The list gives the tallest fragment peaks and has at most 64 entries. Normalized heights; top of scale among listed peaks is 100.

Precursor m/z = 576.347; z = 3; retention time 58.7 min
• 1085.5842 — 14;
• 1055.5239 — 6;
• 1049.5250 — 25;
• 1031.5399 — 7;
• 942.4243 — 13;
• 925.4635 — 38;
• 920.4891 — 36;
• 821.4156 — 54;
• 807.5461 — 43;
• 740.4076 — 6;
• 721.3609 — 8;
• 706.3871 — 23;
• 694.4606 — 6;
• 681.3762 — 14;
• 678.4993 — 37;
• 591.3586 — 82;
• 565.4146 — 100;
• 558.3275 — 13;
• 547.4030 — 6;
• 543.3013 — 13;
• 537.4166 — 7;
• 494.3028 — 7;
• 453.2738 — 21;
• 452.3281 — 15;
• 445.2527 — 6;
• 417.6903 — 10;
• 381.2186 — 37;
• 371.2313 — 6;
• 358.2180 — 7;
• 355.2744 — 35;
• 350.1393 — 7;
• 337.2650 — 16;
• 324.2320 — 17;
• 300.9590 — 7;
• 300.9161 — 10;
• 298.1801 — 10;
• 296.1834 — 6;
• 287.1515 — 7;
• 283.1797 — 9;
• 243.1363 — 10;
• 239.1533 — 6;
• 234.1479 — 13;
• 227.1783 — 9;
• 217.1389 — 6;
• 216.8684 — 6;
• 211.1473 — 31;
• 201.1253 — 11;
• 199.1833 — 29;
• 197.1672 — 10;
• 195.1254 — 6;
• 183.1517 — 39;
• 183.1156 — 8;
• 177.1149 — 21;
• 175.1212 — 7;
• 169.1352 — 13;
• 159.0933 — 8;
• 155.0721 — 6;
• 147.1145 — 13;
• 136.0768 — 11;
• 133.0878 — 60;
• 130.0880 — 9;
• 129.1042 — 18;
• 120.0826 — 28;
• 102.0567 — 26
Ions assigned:
147.11,y1 +K
234.15,y2 +S
381.22,y3 +F
494.30,y4 +I
591.36,y5 +P
296.18,y5 2+
706.39,y6 +D
821.42,y7 +D
920.49,y8 +V
1049.53,y9 +E
355.27,b3 +KLI
452.33,b4 +P
565.41,b5 +L
678.50,b6 +I
807.55,b7 +E
129.10,y1-H2O
130.09,y1-NH3
337.27,b3-H2O
169.14,b3-H2O 2+
547.40,b5-H2O
537.42,a5
183.15,internal IP-CO
199.18,internal LI-CO
211.15,internal IP
227.18,internal LI
243.14,internal IE
324.23,internal LIP
358.22,internal PIF
445.25,internal PIFS
453.27,internal PLIE
102.06,E immonium
120.08,F immonium
Best match: KLIPLIEVDDPIFSK, probability 0.99
Modifications: none | Formula: C82H135N17O23 | Bonds covered: 12 of 14 | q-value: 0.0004 | Measured neutral mass: 1726.019 Da

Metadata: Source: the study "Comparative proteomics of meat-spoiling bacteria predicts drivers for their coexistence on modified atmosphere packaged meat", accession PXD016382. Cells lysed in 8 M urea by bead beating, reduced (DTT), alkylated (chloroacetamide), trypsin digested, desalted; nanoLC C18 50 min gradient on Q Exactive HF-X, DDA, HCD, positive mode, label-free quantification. Sample details: material: bacterial cells; medium: meat simulation medium; time: exponential growth phase. Enzymatic digestion was performed using trypsin. Peptides were fragmented with HCD and the spectra were recorded on Q Exactive HF-X.